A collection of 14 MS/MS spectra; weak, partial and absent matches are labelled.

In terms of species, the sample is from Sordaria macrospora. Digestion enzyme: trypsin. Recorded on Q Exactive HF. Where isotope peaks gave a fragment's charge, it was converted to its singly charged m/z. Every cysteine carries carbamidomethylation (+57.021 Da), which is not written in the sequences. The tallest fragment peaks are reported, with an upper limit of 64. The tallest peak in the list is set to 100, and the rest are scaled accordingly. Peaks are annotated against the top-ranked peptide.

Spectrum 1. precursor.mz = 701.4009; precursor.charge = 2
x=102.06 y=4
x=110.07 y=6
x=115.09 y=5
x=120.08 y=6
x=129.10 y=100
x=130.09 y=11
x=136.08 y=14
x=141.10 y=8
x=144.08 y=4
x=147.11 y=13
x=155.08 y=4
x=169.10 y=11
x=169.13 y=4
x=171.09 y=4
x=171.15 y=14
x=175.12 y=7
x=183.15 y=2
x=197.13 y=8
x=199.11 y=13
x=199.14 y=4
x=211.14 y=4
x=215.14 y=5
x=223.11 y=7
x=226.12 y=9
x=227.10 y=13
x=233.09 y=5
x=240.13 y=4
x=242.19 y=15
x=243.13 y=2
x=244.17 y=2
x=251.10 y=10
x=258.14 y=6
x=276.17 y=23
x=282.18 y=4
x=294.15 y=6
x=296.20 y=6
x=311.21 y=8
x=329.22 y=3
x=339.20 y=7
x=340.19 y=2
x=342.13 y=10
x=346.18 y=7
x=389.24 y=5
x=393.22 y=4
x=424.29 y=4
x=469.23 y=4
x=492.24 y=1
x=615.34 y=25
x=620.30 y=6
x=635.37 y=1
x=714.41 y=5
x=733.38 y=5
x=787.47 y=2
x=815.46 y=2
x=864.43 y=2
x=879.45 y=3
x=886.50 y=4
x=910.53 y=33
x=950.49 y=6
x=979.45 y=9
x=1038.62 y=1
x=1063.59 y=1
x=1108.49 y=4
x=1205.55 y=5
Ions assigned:
147.11 → y1 +K
389.24 → y3 +LE
615.34 → y5 +PE
714.41 → y6 +V
910.53 → y8 +PV
1038.62 → y9 +K
251.10 → b2 +YS
787.47 → b7
129.10 → y1-H2O
130.09 → y1-NH3
258.14 → y2-H2O
233.09 → b2-H2O
346.18 → b3-H2O
223.11 → a2
296.20 → internal-PVV
311.21 → internal-SLK-H2O
329.22 → internal-SLK
340.19 → internal-PEL
424.29 → internal-KPVV
469.23 → internal-PELE
635.37 → internal-PVVPEL
102.06 → Imm-E
136.08 → Imm-Y
Proposed sequence: YSLKPVVPELEK (confidence 0.95)
Mods: none; Measured neutral mass: 1400.787 Da

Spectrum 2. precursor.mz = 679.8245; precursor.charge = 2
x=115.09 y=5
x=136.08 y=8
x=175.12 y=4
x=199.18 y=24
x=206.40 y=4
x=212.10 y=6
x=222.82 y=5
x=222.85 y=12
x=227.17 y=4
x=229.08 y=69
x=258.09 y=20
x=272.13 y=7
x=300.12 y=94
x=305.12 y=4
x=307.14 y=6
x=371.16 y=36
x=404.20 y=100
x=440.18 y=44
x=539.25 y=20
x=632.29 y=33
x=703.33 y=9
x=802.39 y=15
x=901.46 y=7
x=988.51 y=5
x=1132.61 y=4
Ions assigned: no assignments
Proposed sequence: not identified
Measured neutral mass: 1357.634 Da

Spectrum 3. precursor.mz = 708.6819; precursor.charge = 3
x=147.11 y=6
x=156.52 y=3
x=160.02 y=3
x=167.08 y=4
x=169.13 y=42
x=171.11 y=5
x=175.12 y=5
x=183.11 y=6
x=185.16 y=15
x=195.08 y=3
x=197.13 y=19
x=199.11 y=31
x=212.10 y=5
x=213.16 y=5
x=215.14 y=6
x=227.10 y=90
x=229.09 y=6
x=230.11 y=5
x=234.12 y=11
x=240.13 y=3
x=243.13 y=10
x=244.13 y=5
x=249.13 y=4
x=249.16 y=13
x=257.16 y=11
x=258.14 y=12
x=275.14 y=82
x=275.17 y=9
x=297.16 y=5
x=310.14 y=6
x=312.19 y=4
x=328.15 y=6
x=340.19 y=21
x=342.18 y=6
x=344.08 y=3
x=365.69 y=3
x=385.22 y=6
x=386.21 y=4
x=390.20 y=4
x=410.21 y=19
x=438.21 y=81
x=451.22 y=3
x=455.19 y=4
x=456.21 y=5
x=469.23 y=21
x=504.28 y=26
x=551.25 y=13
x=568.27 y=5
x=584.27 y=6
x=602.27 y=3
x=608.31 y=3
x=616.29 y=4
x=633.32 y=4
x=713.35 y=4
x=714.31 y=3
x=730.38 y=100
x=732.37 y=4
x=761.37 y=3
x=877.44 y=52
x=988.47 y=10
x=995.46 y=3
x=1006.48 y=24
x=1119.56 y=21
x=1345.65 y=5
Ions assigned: no assignments
Proposed sequence: unidentified
Measured neutral mass: 2123.024 Da

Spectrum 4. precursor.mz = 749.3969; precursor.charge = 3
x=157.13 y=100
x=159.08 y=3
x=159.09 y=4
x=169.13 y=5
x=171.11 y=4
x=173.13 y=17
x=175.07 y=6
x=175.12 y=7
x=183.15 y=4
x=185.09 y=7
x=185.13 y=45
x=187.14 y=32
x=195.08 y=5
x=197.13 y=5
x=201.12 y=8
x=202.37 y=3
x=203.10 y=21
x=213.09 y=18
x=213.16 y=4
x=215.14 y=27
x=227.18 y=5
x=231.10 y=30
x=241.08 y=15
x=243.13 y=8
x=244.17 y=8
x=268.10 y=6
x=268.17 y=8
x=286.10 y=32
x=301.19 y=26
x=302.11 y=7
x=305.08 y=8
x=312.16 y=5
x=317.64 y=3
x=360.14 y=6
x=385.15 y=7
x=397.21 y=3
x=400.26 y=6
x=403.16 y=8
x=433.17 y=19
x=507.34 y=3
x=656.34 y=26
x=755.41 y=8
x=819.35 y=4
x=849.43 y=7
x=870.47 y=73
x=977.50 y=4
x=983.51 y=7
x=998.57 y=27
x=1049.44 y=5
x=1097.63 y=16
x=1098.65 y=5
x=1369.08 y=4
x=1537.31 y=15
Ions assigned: no assignments
Proposed sequence: no peptide assigned
Measured neutral mass: 2245.169 Da

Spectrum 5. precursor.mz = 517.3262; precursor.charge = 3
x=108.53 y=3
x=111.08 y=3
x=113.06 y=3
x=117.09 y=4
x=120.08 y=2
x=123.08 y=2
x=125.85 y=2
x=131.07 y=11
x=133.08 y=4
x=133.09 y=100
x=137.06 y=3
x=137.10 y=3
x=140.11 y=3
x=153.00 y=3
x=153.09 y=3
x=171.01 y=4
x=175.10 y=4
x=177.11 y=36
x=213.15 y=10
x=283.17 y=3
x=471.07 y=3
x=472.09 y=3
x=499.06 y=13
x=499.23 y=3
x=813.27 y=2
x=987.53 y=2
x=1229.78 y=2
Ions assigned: no assignments
Proposed sequence: no peptide assigned
Measured neutral mass: 1548.957 Da

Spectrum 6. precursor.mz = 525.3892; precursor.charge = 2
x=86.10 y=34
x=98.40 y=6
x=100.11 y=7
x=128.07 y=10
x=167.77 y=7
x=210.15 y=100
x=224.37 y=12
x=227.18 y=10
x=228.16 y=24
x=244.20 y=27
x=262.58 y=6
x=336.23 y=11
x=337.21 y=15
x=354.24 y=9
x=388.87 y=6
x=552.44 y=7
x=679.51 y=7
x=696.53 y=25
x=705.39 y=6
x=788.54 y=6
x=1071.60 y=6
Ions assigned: no assignments
Proposed sequence: unassigned
Measured neutral mass: 1048.764 Da

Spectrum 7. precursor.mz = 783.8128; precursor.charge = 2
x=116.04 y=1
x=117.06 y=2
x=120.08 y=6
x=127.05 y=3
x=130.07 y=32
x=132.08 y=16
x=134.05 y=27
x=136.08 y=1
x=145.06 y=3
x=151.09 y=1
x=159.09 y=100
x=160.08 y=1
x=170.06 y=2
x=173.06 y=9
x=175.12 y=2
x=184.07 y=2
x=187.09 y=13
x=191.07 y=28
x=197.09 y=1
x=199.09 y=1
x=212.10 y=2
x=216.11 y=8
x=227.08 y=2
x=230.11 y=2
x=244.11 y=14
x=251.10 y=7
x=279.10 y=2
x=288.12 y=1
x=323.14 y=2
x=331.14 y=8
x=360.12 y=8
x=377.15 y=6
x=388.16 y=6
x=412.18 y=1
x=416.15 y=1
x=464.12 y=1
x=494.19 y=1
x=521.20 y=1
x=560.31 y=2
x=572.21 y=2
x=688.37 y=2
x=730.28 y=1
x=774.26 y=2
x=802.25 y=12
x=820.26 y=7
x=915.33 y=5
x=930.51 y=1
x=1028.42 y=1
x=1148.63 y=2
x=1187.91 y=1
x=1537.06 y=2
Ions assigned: no assignments
Proposed sequence: unknown
Measured neutral mass: 1565.611 Da

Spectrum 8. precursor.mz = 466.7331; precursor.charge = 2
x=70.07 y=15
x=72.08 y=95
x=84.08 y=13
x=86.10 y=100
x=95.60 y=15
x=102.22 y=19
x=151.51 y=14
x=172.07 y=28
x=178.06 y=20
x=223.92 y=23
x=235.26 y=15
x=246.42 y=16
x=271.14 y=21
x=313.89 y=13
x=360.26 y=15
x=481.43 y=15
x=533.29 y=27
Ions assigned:
533.29 → y5
172.07 → b2 +NG
271.14 → b3 +V
72.08 → Imm-V
86.10 → Imm-L/I
Proposed sequence: NGVEGMGLR (confidence 0.30)
Measured neutral mass: 931.452 Da

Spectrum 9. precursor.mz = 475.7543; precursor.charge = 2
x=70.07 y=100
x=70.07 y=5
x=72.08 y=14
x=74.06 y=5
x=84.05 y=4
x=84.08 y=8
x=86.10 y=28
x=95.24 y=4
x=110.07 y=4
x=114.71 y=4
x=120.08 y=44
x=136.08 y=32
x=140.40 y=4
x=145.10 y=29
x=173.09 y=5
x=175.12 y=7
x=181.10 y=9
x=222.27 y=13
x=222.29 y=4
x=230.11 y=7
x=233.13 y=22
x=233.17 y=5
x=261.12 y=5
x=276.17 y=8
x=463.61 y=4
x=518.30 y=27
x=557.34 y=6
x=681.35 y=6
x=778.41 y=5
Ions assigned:
175.12 → y1 +R
276.17 → y2 +T
518.30 → y4 +LE
681.35 → y5 +Y
778.41 → y6 +P
173.09 → b2 +TA
74.06 → a1
145.10 → a2
233.13 → internal-PY-CO
261.12 → internal-PY
70.07 → Imm-P
84.05 → Imm-E-H2O
86.10 → Imm-L/I
136.08 → Imm-Y
Proposed sequence: TAPYLETR (confidence 0.65)
Measured neutral mass: 949.494 Da

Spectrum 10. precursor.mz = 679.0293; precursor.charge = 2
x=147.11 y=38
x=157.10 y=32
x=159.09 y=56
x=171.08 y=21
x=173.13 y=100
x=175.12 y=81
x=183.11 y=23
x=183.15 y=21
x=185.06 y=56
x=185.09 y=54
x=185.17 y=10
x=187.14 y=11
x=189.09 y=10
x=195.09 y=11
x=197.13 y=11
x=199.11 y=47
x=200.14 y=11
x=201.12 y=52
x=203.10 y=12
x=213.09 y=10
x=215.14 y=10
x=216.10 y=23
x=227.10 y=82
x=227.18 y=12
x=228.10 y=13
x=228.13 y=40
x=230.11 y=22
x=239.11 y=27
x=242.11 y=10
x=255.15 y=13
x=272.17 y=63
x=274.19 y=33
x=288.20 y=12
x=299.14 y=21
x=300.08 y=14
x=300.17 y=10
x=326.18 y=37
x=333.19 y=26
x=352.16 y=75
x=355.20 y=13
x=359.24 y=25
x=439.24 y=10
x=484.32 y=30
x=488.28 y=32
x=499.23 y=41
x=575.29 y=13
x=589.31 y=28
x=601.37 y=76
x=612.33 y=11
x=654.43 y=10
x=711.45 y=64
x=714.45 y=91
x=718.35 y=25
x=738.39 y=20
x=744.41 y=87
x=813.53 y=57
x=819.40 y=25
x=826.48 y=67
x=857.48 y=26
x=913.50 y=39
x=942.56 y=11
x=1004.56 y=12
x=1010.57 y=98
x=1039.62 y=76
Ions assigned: no assignments
Proposed sequence: no peptide assigned
Measured neutral mass: 1356.044 Da

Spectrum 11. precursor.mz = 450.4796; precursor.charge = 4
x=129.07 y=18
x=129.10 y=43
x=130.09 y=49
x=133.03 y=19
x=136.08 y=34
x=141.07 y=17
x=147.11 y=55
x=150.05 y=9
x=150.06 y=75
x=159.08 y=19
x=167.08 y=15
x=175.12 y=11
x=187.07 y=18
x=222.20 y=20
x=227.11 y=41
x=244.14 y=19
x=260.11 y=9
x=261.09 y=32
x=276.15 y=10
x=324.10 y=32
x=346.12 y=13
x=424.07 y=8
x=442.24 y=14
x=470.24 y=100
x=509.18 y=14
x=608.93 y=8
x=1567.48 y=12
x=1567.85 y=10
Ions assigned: no assignments
Proposed sequence: no peptide assigned
Measured neutral mass: 1797.889 Da

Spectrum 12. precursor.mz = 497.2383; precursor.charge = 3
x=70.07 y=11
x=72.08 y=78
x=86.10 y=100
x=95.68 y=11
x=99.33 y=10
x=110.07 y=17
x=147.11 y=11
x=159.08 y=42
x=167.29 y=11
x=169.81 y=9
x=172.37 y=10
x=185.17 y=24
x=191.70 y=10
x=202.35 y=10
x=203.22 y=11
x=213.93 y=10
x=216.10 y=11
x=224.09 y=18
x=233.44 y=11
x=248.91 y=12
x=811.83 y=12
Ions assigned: no assignments
Proposed sequence: not identified
Measured neutral mass: 1488.693 Da

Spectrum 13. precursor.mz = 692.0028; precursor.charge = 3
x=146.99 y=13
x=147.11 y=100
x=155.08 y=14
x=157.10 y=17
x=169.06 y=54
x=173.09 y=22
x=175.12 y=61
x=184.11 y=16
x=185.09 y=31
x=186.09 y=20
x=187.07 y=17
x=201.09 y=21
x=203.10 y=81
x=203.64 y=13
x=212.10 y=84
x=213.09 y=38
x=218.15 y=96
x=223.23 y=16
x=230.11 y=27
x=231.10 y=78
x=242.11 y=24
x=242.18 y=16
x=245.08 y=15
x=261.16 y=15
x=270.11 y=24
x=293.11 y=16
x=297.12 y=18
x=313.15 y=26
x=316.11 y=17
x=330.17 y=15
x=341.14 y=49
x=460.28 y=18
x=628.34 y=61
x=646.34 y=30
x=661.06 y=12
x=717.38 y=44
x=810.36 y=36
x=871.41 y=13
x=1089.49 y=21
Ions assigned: no assignments
Proposed sequence: no peptide assigned
Measured neutral mass: 2072.987 Da

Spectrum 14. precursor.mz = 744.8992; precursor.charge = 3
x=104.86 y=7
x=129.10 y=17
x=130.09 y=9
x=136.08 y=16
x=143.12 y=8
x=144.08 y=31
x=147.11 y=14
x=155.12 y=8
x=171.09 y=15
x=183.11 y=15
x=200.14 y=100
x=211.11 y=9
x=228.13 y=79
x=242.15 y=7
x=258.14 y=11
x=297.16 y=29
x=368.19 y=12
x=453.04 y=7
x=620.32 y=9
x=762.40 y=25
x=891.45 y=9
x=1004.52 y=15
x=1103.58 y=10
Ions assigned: no assignments
Proposed sequence: not identified
Measured neutral mass: 2231.676 Da